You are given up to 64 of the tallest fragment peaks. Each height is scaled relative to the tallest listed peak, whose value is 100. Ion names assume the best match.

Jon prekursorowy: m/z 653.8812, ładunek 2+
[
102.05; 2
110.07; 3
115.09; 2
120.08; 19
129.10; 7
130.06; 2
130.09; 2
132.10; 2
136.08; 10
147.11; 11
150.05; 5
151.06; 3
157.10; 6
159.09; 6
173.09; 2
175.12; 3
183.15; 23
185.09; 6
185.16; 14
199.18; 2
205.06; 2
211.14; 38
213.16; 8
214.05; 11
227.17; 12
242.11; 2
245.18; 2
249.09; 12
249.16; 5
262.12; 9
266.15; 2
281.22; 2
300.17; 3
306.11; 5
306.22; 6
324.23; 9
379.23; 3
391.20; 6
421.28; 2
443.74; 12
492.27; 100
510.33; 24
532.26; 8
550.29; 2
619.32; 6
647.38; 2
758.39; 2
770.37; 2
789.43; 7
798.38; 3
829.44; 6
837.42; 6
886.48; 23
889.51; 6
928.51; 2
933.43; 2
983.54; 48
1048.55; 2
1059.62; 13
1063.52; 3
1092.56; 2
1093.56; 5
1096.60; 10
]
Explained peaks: y11^2 (492.27); y11 (983.54); b2 (211.14); y10 (886.48); a2 (183.15); y10^2 (443.74); y1 (147.11); b3 (324.23); y9 (789.43); y1-H2O (129.10); b3-H2O (306.22); y7 (619.32); b4 (421.28); y1-NH3 (130.09)
Candidates, best first:
1. LPLPPGIGGGMGLK - 90%
Calculated mass: 1305.7479 Da | Error: -0.0 ppm | Intensity explained: 52% | Cleavages seen: 6 of 13 | Protein: HTH La-type RNA-binding domain-containing protein (NEZAVI_LOCUS5205, A0A9P0H3S8) | Position in protein: 244-257 | Protein's organism: Nezara viridula | Residues the ladder does not order: L1-P2, G6-I7, G8-L13
Looks chimeric with: TM(ox)GIELHPPAII, charge 2, m/z 654.35; its peaks: y1 (132.10); y2 (245.18); b2 (249.09); b3 (306.11); y5 (510.33); y6 (647.38); b7 (798.38); y8 (889.51); y10 (1059.62); b10 (1063.52)

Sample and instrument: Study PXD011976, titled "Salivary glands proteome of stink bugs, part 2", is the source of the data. The sample was prepared from Nezara viridula. Conditions of this sample: material: salivary glands; sex and stage: mature female; extract: soluble protein extract, trypsin digest. Digestion of the proteins employed trypsin. Data acquired on Q Exactive Plus.